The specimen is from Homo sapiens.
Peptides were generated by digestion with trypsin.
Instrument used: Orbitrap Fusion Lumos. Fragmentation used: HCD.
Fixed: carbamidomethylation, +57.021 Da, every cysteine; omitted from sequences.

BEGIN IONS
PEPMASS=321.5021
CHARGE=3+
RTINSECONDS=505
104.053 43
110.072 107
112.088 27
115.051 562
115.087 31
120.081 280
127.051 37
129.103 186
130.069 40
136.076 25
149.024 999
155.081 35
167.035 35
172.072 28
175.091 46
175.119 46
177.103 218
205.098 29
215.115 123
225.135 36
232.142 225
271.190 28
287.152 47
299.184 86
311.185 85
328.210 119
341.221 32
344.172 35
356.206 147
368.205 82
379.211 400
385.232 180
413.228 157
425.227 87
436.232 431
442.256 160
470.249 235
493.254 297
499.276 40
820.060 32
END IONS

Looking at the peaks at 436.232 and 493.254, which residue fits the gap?
The residue mass of glycine (G) is 57.021, which matches the gap of 57.022.

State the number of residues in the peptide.
11 amino acid residues.

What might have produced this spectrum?
1) GGR[+28.0313]GGGGGGFR (85%)

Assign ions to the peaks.
- 112.088: imm(R-17)
- 115.051: b2
- 120.081: imm(F)
- 172.072: internal GGG
- 175.119: y1
- 177.103: internal GF-28
- 205.098: internal GF
- 271.190: a3
- 299.184: b3
- 328.210: a4
- 356.206: b4
- 379.211: y3
- 385.232: a5
- 413.228: b5
- 436.232: y4
- 442.256: a6
- 470.249: b6
- 493.254: y5

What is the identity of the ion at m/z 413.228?
The peak at m/z 413.228 is the ion b5, which here means the first 5 residues (GGRGG), charge 1+.